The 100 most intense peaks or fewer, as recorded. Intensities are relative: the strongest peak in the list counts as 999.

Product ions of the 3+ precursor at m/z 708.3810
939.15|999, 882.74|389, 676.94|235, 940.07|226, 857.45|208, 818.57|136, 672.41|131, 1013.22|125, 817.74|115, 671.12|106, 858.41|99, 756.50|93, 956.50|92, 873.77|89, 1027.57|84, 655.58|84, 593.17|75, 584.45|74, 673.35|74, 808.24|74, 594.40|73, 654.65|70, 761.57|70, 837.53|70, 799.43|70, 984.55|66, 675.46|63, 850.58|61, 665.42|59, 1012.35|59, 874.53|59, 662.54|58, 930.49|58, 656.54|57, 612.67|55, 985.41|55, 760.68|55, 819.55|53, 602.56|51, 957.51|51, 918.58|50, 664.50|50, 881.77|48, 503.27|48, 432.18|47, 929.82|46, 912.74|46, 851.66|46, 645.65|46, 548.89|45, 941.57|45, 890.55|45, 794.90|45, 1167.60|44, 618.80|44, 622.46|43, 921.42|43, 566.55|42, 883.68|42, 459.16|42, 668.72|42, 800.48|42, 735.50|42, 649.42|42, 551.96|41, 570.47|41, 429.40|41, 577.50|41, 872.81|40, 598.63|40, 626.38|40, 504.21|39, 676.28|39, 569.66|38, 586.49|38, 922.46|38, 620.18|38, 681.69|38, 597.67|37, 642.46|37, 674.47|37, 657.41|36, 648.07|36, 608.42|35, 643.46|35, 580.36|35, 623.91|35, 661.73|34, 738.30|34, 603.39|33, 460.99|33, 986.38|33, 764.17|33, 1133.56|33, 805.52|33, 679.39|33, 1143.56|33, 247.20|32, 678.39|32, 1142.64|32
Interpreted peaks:
| m/z | ion |
|---|---|
| 756.50 | y6 |
| 857.45 | y7 |
| 956.50 | y8 |
| 1027.57 | y9 |
| 1142.64 | y10 |
| 817.74 | y14 2+ |
| 882.74 | y15 2+ |
| 939.15 | y16 2+ |
| 247.20 | b2 |
| 1167.60 | b10 |
| 873.77 | y15-H2O 2+ or y15-NH3 2+ |
| 858.41 | y7 13C |
| 957.51 | y8 13C |
Top candidate: VFLENVIR[+10.0083]DAVTYTEHAK[+8.0142]
Confidence: 99%
Alternatives: n/a
Modifications: a heavy SILAC label on R8 and a heavy SILAC label on K18 | Elemental formula: C83[13C]12H149N19[15N]6O29 | Calculated monoisotopic mass: 2122.1178 Da | Precursor mass error: +1.6 ppm | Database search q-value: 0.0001 | Source protein: Histone H4 (H4C1, P62805) | Residues: 61-78 | Protein's organism: Homo sapiens | Neutral mass: 2122.121 Da | Order not shown by the fragments: V1-F2, N5-R8, Y13-K18

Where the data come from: The sample was taken from Homo sapiens. The study identifies interaction partners of the retromer-associated sorting nexin SNX3 in human cells to understand how SNX3-retromer sorts the Wnt chaperone Wntless. GFP, GFP-SNX3 and GFP-SNX12 expressing RPE-1 cells were SILAC-labelled, immunoisolated with GFP traps, pooled and analysed together in one multiplexed LC-MS/MS dataset. The sample: strain: RPE-1; material: cell lysate; extract: GFP nanotrap immunoprecipitation; silac channels: GFP (light), GFP-SNX3 (medium), GFP-SNX12 (heavy). Proteins were digested with trypsin. Acquired on LTQ Orbitrap Velos with CID. Fragment m/z values are accurate only to about 0.5.